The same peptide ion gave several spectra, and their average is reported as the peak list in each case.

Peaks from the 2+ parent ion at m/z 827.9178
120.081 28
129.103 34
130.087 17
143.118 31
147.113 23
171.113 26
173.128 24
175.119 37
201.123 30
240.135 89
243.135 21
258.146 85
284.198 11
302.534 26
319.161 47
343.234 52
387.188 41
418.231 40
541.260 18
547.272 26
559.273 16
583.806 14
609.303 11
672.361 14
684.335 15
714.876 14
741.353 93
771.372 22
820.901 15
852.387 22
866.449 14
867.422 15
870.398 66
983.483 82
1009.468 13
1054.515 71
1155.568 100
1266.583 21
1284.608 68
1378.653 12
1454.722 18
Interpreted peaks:
y1 147.113
y3 319.161
y4 418.231
y5 547.272
y6 684.335
y7 741.353
y8 870.398
y9 983.483
y10 1054.515
y11 1155.568
y12 1284.608
y14 1454.722
y15(2+) 771.372
b2 201.123
b3 258.146
b7 672.361
y1-18 129.103
y1-17 130.087
y8-18 852.387
y12-18 1266.583
b3-18 240.135
a2 173.128
int GL-28 143.118
int GL 171.113
int LE 243.135
int SGLE 387.188
Call: ISGLETALEGHEVGDK
Probability correct: 99%
Calculated monoisotopic mass: 1653.8210 Da | Protein match: FKBP-type peptidyl-prolyl cis-trans isomerase SlyD (slyD, P0A9K9) | Position in protein: 42-57 | Species: Escherichia coli | Residues whose order the peaks leave open: G14-D15

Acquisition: The analysed material came from Escherichia coli. MS/MS fragmentation: HCD.